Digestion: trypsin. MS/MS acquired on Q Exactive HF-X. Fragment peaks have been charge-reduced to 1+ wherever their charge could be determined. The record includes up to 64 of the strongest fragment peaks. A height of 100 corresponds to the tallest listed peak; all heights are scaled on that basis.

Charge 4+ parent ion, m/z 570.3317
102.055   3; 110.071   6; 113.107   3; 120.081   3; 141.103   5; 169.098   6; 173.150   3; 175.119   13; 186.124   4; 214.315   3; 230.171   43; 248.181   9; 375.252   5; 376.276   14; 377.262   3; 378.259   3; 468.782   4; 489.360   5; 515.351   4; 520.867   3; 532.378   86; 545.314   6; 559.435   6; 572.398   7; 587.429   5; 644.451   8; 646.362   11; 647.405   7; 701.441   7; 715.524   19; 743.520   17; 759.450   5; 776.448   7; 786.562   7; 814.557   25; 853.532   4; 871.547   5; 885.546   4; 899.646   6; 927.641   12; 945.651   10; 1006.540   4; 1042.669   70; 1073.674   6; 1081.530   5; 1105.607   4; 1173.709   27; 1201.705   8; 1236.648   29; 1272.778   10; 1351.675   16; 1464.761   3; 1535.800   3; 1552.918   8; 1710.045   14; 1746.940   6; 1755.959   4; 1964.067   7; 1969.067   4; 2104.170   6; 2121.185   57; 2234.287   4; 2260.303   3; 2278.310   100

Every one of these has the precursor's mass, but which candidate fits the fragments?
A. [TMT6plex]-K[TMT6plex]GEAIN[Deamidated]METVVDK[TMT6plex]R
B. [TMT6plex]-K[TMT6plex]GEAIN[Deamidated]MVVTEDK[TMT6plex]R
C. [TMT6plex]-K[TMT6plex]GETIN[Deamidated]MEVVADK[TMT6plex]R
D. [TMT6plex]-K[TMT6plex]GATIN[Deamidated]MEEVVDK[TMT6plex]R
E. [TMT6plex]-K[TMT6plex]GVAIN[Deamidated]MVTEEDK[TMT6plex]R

Option E. A count of matched b and y ions gives 7 for A, 8 for B, 7 for C, 7 for D and 19 for E.

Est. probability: 0.99
Assignments: 2278.310 -> parent, 532.378 -> y2, 1042.669 -> b6, 230.171 -> tag ion, 1236.648 -> y8, 1173.709 -> b7, 814.557 -> b4, 715.524 -> a3, 743.520 -> b3, 1351.675 -> y9, 175.119 -> y1, 927.641 -> b5, 1272.778 -> b8, 644.451 -> b2, 647.405 -> y3, 786.562 -> a4, 776.448 -> y4, 899.646 -> a5, 1746.940 -> b12, 559.435 -> a1, 587.429 -> b1, 515.351 -> y2-NH3, 1105.607 -> y7, 1006.540 -> y6, 1464.761 -> y10, 1535.800 -> y11, 102.055 -> immonium E